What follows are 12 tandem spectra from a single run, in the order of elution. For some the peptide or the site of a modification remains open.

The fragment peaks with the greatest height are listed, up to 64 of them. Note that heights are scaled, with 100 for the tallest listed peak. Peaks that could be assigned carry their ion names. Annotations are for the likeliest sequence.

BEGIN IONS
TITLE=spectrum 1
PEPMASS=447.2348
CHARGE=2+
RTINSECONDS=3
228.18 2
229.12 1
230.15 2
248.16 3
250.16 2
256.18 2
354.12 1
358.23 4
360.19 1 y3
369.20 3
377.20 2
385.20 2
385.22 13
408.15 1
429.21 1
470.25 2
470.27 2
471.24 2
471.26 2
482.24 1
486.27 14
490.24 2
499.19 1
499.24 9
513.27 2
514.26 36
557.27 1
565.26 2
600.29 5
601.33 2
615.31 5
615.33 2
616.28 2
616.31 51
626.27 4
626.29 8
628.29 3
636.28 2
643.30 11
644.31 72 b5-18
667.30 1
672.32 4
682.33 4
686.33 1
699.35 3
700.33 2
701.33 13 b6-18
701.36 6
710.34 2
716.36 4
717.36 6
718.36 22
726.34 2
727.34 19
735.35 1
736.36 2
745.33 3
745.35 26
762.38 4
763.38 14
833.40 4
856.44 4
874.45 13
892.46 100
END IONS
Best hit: ALYWQGR
P(correct): 60%
Competing matches: -

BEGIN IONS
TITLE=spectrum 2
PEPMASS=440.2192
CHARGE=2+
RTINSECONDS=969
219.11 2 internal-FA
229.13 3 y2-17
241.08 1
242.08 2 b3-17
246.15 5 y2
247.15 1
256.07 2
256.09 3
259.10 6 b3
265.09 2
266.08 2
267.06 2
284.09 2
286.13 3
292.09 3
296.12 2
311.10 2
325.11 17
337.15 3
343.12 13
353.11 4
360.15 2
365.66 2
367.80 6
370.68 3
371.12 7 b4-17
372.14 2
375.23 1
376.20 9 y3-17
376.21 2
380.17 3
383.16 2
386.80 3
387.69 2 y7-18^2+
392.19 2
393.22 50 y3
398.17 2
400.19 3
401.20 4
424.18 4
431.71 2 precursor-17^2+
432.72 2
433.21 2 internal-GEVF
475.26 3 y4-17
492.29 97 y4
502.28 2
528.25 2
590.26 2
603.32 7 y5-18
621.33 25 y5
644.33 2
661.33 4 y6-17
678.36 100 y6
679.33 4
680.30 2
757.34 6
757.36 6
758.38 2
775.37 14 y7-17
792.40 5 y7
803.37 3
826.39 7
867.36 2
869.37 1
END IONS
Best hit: SNGEVFAR
P(correct): 99%
Competing matches: -
Theoretical neutral mass: 878.4246 Da | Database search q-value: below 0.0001 | Protein's organism: Caulobacter vibrioides | Order taken from the database: A7-R8

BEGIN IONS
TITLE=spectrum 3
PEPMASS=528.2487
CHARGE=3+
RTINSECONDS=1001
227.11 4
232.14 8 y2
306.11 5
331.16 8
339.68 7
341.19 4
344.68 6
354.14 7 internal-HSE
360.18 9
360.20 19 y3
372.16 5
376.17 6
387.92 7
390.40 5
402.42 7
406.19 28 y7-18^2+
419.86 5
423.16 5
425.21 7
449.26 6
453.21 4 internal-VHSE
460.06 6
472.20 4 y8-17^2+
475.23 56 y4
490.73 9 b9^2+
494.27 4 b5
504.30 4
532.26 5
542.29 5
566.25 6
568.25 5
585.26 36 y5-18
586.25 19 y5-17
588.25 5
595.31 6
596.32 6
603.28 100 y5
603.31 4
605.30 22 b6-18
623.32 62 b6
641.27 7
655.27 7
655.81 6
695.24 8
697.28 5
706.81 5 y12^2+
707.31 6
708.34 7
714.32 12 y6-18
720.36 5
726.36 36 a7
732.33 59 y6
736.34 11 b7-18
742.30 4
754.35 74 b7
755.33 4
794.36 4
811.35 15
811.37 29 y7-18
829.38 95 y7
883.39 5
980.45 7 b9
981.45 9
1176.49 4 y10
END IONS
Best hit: GIVHSEMPEQDQGR
P(correct): 99%
Competing matches: -
Theoretical neutral mass: 1581.7206 Da | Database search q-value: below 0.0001 | Protein's organism: Caulobacter vibrioides | Order taken from the database: G1-I2, V3-H4, G13-R14

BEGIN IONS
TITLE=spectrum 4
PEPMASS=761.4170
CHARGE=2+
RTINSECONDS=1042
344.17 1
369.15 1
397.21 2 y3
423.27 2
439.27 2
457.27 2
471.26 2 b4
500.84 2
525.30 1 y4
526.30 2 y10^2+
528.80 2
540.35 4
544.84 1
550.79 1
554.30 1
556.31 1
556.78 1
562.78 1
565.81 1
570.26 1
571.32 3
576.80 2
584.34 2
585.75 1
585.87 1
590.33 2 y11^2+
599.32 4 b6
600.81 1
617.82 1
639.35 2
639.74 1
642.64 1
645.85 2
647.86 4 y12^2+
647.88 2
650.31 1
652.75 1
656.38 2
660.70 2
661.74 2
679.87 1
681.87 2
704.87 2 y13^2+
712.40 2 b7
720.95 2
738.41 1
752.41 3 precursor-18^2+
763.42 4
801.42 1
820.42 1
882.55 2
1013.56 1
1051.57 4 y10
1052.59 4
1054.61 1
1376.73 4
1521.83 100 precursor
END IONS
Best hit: LNDKGAIAVDKYSK
P(correct): 90%
Competing matches: -
Theoretical neutral mass: 1520.8199 Da | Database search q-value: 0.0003 | Protein's organism: Caulobacter vibrioides | Order taken from the database: G5-A6, A8-D10, Y12-K14

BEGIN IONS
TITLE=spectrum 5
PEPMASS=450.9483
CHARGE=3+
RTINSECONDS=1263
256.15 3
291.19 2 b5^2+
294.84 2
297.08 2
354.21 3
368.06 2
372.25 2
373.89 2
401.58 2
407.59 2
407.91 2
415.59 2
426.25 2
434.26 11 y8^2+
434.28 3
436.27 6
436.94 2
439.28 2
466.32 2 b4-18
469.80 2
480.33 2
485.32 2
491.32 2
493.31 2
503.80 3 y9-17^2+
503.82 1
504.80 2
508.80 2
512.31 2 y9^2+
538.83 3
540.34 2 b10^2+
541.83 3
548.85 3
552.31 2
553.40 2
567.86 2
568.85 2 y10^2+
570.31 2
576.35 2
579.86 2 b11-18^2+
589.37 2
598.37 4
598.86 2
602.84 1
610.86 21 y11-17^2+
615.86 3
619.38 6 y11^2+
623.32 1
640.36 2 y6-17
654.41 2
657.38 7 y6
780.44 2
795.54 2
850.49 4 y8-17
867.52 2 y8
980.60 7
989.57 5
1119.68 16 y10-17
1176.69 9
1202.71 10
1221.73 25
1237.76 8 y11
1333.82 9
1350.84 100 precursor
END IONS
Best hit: ITIRPIAGTRPR
P(correct): 99%
Competing matches: -
Theoretical neutral mass: 1349.8256 Da | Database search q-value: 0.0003 | Protein's organism: Caulobacter vibrioides | Order taken from the database: A7-R10, P11-R12

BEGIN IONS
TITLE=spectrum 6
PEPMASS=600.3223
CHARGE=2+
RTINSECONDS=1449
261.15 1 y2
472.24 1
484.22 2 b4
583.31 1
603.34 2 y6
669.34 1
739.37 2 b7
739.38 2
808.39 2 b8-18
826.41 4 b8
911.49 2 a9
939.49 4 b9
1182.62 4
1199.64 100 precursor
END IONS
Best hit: [Gln->pyro-Glu]-QRTDIAASLNK
P(correct): 90%
Competing matches: -
Theoretical neutral mass: 1198.6306 Da | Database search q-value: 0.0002 | Protein's organism: Caulobacter vibrioides | Order taken from the database: Q1-D4, N10-K11

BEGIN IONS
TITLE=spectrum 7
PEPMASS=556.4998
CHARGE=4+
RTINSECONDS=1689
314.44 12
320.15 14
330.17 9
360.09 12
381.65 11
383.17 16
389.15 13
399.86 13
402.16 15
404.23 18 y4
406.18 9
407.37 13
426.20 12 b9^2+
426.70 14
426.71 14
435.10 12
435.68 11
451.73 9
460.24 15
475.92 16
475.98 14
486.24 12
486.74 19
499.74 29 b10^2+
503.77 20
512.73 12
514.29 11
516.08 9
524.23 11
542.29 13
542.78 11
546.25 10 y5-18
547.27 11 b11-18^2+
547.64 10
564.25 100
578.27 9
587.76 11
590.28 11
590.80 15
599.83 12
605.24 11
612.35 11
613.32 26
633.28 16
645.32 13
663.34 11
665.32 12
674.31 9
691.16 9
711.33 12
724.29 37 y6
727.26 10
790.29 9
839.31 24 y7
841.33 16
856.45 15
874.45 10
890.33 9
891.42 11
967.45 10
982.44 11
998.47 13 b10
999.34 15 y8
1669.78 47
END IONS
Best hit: KEADGHAAAFLIC[Carbamidomethyl]DC[Carbamidomethyl]C[Carbamidomethyl]GATR
P(correct): 90%
Competing matches: -
Theoretical neutral mass: 2221.9667 Da | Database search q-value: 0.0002 | Protein's organism: Caulobacter vibrioides | Order taken from the database: K1-A9, G17-R20

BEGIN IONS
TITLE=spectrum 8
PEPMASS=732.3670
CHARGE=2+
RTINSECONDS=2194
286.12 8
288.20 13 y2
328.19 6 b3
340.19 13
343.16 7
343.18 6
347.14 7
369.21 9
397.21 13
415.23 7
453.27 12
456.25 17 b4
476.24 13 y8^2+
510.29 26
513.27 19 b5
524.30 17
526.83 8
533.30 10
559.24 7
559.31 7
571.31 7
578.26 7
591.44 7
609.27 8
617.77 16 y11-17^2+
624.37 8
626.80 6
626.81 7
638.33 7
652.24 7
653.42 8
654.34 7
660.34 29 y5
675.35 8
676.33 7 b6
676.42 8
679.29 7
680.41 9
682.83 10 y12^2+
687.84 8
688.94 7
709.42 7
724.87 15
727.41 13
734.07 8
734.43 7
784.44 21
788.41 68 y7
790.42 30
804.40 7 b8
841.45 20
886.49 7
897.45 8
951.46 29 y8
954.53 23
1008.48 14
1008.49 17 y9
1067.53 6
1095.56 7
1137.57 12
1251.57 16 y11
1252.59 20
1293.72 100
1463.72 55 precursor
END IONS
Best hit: VLDQGYGAEGWIR
P(correct): 99%
Competing matches: -
Theoretical neutral mass: 1462.7205 Da | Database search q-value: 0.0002 | Protein's organism: Caulobacter vibrioides | Order taken from the database: G7-A8, E9-W11, I12-R13
Looks chimeric with: VAPEILGGPAPSSLR, charge 2, m/z 732.41; its peaks: 397.21 = b4 | 510.29 = b5 | 727.41 = y7 | 841.45 = y9 | 954.53 = y10 | 1293.72 = y13

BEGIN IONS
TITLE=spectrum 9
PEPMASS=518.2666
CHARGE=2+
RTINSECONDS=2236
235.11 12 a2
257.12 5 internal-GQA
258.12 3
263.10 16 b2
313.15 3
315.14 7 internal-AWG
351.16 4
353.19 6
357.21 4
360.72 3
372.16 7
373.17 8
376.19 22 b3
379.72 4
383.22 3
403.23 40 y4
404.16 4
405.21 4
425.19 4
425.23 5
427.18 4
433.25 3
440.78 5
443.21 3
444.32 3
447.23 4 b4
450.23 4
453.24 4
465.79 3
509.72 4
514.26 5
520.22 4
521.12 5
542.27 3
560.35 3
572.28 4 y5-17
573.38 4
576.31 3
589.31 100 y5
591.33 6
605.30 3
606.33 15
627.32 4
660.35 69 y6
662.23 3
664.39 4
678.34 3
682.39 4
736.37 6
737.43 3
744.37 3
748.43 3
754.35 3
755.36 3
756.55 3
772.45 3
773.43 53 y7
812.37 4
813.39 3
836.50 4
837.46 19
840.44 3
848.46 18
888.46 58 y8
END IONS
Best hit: FDLAWGQAK
P(correct): 99%
Competing matches: -
Theoretical neutral mass: 1034.5185 Da | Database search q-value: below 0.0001 | Protein's organism: Caulobacter vibrioides | Order taken from the database: G6-K9

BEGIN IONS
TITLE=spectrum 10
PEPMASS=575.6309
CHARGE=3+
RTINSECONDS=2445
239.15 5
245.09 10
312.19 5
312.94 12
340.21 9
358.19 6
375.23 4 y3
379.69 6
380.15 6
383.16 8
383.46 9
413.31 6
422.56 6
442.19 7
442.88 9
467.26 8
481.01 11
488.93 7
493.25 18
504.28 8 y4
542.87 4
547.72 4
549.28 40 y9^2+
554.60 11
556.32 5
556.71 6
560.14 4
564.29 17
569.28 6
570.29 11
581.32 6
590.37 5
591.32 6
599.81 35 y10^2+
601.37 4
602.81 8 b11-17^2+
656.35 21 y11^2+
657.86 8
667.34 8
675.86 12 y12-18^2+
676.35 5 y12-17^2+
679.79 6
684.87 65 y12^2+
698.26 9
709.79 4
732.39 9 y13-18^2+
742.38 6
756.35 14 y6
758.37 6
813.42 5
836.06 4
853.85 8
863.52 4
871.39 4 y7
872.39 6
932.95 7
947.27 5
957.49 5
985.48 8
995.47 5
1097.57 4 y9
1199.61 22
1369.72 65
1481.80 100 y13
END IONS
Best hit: DQLGLTLLDHDETVR
P(correct): 99%
Competing matches: -
Theoretical neutral mass: 1723.8741 Da | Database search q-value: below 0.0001 | Protein's organism: Caulobacter vibrioides | Order taken from the database: D1-Q2, H10-D11, T13-R15

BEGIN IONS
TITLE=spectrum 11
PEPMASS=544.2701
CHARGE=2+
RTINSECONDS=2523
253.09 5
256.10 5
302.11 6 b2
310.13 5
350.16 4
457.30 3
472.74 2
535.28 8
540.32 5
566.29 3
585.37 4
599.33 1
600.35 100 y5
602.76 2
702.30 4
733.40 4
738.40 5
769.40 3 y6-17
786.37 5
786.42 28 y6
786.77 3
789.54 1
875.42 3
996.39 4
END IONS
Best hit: DWWPQSLR
P(correct): 90%
Competing matches: -
Theoretical neutral mass: 1086.5247 Da | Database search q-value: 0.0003 | Protein's organism: Caulobacter vibrioides | Order taken from the database: D1-W2, P4-R8

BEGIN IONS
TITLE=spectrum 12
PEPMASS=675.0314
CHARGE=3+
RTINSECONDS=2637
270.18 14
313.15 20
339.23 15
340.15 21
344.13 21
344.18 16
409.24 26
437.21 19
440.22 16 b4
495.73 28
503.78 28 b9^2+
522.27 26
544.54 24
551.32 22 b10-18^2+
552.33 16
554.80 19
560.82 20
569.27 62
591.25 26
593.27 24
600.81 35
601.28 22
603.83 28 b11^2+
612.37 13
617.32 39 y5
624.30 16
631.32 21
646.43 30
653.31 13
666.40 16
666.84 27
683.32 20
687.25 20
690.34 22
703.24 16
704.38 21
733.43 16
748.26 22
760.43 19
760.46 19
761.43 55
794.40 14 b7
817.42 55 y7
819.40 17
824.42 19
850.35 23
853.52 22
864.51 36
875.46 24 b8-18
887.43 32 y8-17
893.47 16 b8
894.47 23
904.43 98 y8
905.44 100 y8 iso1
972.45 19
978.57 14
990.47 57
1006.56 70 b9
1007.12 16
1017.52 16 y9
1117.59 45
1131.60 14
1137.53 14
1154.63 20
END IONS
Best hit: NDLPKPEVLISEAEIAER
P(correct): 90%
Competing matches: -
Theoretical neutral mass: 2022.0633 Da | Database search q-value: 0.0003 | Protein's organism: Caulobacter vibrioides | Order taken from the database: N1-P4, K5-E7, E12-A13, E14-R18

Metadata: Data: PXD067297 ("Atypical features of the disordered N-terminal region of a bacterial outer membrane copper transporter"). The sample was prepared from Caulobacter vibrioides NA1000. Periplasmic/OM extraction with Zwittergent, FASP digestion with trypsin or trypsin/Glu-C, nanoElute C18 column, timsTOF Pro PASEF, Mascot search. The sample: strain: NA1000; medium: PYE. Digest: trypsin. Acquisition was done on timsTOF Pro.